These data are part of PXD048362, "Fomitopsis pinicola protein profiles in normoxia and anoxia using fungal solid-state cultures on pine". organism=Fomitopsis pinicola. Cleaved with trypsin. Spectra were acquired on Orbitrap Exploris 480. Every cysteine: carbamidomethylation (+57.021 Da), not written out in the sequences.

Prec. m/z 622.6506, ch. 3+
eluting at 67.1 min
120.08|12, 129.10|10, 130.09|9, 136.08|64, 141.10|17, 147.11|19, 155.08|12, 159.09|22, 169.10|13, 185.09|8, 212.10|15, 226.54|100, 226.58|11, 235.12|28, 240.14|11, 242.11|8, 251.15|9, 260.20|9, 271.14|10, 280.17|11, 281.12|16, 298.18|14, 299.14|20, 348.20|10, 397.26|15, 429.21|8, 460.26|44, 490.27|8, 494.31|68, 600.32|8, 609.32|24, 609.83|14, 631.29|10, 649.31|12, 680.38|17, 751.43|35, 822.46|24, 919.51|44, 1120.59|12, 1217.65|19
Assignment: YGPSLMPGGSPAAWPHIK
Match probability: 99%
Other possibilities: none
Mods: none; Molecular formula: C87H128N22O22S; Calculated monoisotopic mass: 1864.9294 Da; Precursor mass error: +0.3 ppm; Intensity explained: 79%; Order taken from the database: Y1-M6, G8-S10
Peak assignments:
147.11  y1
260.20  y2
397.26  y3
494.31  y4
680.38  y5
751.43  y6
822.46  y7
919.51  y8
460.26  y8++
1120.59  y11
1217.65  y12
609.32  y12++
649.31  b6
129.10  y1-H2O
130.09  y1-NH3
600.32  y12-H2O++
631.29  b6-H2O
141.10  int. PA-CO
155.08  int. GP
169.10  int. PA
185.09  int. PS
212.10  int. PGG
235.12  int. PH
240.14  int. PAA
242.11  int. GPS
251.15  int. HI
280.17  int. PSL-H2O
298.18  int. PSL
299.14  int. PGGS
348.20  int. PHI
429.21  int. PSLM
136.08  imm Y
159.09  imm W